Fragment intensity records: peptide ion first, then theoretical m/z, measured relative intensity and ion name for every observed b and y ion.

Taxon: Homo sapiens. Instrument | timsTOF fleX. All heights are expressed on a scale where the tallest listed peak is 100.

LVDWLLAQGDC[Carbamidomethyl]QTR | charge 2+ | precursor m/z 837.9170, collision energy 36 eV
(935.400,100) = y8,(736.304,79) = y6,(514.266,58) = b4,(740.434,55) = b6,(564.256,52) = y4,(328.187,49) = b3,(404.225,37) = y3,(939.530,33) = b8,(627.350,31) = b5,(864.363,31) = y7
(679.283,29) = y5,(1271.609,28) = b11,(1048.484,27) = y9,(811.471,25) = b7,(1161.568,20) = y10,(1500.715,16) = b13,(1462.674,15) = y12,(996.551,9) = b9

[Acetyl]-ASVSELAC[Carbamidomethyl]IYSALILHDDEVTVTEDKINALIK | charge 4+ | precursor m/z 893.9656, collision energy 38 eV
(1027.044,100) = y18 2+,(558.361,74) = y5,(300.155,62) = b3,(901.973,61) = y16 2+,(1083.586,59) = y19 2+,(629.314,58) = b6,(1407.682,53) = b13,(885.958,49) = b16 2+,(622.366,43) = y11 2+,(1115.041,41) = b20 2+
(799.540,41) = y7,(700.351,39) = b7,(1472.770,36) = y26 2+,(1243.726,32) = y11,(1065.507,30) = b19 2+,(914.567,29) = y8,(1357.237,28) = y24 2+,(516.230,27) = b5,(970.502,26) = y17 2+,(1144.657,25) = y10
(1300.695,17) = y23 2+,(387.187,14) = b4,(860.382,13) = b8,(1344.773,11) = y12

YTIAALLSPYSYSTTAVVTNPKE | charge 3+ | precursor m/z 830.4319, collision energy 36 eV
(746.445,100) = b7,(588.299,76) = y5,(378.202,73) = b3,(958.520,71) = y9,(786.436,70) = y7,(687.367,60) = y6,(573.804,59) = y11 2+,(985.509,46) = y18 2+,(487.251,44) = y4,(633.361,41) = b6
(828.909,39) = y15 2+,(833.477,38) = b8,(928.967,37) = y17 2+,(373.208,35) = y3,(520.277,34) = b5,(872.425,34) = y16 2+,(1093.593,33) = b10,(1059.568,30) = y10,(1180.625,30) = b11,(1021.028,26) = y19 2+
(1430.720,20) = b13,(449.239,17) = b4,(857.473,16) = y8,(1309.663,16) = y12,(1146.600,9) = y11

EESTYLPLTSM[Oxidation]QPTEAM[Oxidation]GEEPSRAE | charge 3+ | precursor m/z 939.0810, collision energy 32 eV
(941.893,100) = y17 2+,(891.369,93) = y16 2+,(610.235,92) = b5,(1046.962,85) = y19 2+,(375.199,84) = y3,(874.390,77) = y8,(710.306,76) = y13 2+,(723.320,75) = b6,(688.326,67) = y6,(820.372,66) = b7
(1034.504,61) = b9,(1334.591,45) = b24 2+,(933.456,28) = b8,(1021.425,25) = y9

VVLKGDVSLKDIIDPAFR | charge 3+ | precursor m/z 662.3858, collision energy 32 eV
(1154.678,100) = b11,(490.277,96) = y4,(690.927,82) = b13 2+,(612.372,80) = b6,(577.843,77) = b11 2+,(748.440,75) = b14 2+,(594.343,72) = y10 2+,(605.304,72) = y5,(773.417,70) = y14 2+,(831.472,68) = y7
(687.393,56) = y12 2+,(1373.779,51) = y12,(943.541,49) = y17 2+,(894.007,45) = y16 2+,(634.385,43) = b12 2+,(837.465,41) = y15 2+,(946.499,41) = y8,(497.345,38) = b5,(911.556,37) = b9,(832.485,35) = b16 2+
(798.472,34) = b8,(1074.594,31) = y9,(711.440,27) = b7,(1187.678,26) = y10,(718.388,22) = y6,(537.801,16) = y9 2+

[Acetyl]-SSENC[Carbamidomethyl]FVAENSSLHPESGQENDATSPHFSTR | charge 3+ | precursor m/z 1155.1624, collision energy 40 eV
(510.267,100) = y4,(502.251,92) = y9 2+,(1003.496,82) = y9,(767.266,80) = b6,(744.379,52) = y6

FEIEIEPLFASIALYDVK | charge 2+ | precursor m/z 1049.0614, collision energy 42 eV
(761.372,100) = b6,(632.329,65) = b5,(519.245,44) = b4,(1118.577,43) = b9,(361.208,40) = y3,(390.202,39) = b3,(858.424,29) = b7,(1336.751,23) = y12,(1578.878,19) = y14,(1126.614,18) = y10
(1465.794,14) = y13